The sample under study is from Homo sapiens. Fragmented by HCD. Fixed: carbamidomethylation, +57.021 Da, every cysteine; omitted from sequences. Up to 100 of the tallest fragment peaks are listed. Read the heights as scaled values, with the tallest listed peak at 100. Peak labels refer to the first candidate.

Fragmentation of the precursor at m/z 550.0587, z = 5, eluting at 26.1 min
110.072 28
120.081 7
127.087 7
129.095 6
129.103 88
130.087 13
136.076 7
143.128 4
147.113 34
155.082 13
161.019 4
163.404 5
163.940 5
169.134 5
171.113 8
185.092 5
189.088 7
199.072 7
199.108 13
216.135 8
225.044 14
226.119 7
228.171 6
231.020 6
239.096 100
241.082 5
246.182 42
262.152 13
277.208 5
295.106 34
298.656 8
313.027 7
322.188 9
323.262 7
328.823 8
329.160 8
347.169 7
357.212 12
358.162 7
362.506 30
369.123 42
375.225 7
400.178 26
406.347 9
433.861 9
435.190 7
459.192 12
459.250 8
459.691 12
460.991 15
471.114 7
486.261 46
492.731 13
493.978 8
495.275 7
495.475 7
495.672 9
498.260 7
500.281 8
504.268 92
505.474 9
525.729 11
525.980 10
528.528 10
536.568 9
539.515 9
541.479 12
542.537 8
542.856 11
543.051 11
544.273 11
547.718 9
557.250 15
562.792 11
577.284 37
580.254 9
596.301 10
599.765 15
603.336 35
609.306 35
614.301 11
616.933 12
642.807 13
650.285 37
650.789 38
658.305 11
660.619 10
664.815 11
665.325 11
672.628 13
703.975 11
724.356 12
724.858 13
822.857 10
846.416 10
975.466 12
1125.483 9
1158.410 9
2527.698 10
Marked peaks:
110.072: H immonium
129.103: y1-H2O
130.087: y1-NH3
147.113: y1
171.113: a2
199.108: b2
228.171: y2-H2O
246.182: y2
357.212: y3-H2O
358.162: internal-EVE
375.225: y3
433.861: b12^3+
459.192: b8^2+
459.691: b8^2+ iso1
486.261: y4-H2O
504.268: y4
557.250: b10^2+
603.336: y5
609.306: y10^2+
650.285: b12^2+
650.789: b12^2+ iso1
724.356: y12^2+
724.858: y12^2+ iso1
846.416: y7
975.466: y8
Match: TPEGEEHHPVADTENKENEVEEVK
Match confidence: 99%
PTMs: none | Elemental formula: C114H176N32O47 | Share of listed intensity explained: 42% | Protein's organism: Homo sapiens | Observed mass: 2745.257 Da | Order not shown by the fragments: T1-P2, E3-H8, P9-V10, A11-D12, T13-E14, N15-K16, N18-E19